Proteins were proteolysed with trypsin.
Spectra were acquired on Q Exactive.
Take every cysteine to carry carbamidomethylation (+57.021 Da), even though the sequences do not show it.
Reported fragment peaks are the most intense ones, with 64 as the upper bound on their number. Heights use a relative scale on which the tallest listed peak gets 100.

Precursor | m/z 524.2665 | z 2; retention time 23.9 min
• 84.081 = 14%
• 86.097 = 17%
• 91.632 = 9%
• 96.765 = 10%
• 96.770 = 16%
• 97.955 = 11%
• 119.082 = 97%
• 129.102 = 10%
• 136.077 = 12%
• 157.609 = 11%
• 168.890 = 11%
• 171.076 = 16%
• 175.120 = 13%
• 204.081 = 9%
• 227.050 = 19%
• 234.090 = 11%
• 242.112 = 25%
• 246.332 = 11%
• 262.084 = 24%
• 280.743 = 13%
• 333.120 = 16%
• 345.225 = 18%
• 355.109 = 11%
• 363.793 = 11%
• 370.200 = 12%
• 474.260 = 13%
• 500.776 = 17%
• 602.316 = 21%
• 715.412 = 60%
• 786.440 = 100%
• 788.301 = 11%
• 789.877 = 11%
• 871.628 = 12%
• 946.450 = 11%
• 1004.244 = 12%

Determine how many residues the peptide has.
Length: 9 residues.

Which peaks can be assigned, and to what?
- 175.120: y1
- 345.225: y3
- 474.260: y4
- 602.316: y5
- 715.412: y6
- 786.440: y7
- 262.084: b2
- 333.120: b3
- 234.090: a2
- 86.097: immonium L/I

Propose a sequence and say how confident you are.
TCALQEGLR - near certain